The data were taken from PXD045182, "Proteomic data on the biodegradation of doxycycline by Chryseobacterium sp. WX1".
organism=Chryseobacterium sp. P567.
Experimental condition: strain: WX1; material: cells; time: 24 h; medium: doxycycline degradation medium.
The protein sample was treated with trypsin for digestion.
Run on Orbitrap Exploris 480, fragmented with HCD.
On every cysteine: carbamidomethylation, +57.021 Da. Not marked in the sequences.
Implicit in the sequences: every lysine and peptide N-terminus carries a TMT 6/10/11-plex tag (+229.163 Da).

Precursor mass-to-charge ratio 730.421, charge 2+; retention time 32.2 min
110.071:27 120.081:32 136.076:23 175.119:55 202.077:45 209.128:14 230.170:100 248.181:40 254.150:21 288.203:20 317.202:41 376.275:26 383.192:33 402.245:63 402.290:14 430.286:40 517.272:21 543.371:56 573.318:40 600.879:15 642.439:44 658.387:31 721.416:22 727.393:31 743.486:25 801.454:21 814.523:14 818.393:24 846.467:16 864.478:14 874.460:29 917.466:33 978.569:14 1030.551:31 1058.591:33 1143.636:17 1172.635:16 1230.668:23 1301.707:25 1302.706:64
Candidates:
- SLLVTAEDNIR	50%
- SILVTAEDNIR	50%
Leucine and isoleucine cannot be told apart here.
Measured neutral mass: 1458.827 Da
Fragment annotation, assuming the first:
230.170 → whole tag
402.245 → y3
543.371 → b3
175.119 → y1
642.439 → b4
317.202 → b1
430.286 → b2
1058.591 → b8
917.466 → y8
1030.551 → y9
743.486 → b5
818.393 → y7
721.416 → p-H2O++
517.272 → y4
288.203 → y2
1143.636 → y10
1172.635 → b9
402.290 → a2
814.523 → b6